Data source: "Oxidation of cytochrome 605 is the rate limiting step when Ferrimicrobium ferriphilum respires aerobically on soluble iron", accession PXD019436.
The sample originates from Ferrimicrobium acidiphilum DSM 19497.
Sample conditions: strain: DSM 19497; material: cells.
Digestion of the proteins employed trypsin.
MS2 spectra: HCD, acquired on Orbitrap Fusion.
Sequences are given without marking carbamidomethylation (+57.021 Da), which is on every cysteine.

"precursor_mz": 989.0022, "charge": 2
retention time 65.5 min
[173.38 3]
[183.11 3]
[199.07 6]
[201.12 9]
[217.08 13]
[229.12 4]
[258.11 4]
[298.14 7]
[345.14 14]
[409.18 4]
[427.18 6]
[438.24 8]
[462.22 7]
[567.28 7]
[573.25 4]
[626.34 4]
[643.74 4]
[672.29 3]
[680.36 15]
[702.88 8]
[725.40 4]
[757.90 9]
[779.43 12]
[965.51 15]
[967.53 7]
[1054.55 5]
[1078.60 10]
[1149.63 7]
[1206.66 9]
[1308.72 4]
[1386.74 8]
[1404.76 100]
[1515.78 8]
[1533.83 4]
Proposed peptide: EVSEQPTGALWVLESFGK
ID confidence: 99%
Formula: C90H137N21O29
Monoisotopic mass: 1975.9891 Da
Error: +0.4 ppm
Explained intensity: 85%
Bond coverage: 10 of 17
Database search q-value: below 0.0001
Neutral mass: 1975.990 Da
Peptide ends: one end was not made by the enzyme
Order not shown by the fragments: E1-V2, S3-Q5, P6-T7, S15-K18
Fragment ions: y4 438.24, y5 567.28, y6 680.36, y7 779.43, y8 965.51, y9 1078.60, y10 1149.63, y11 1206.66, y13 1404.76, y13^2 702.88, b2 229.12, b5 573.25, y13-18 1386.74, y14-17 1515.78, y14-18^2 757.90, b3-18 298.14, b4-18 427.18, a2 201.12, SE-18 internal 199.07, SE internal 217.08, EQ internal 258.11, SEQ internal 345.14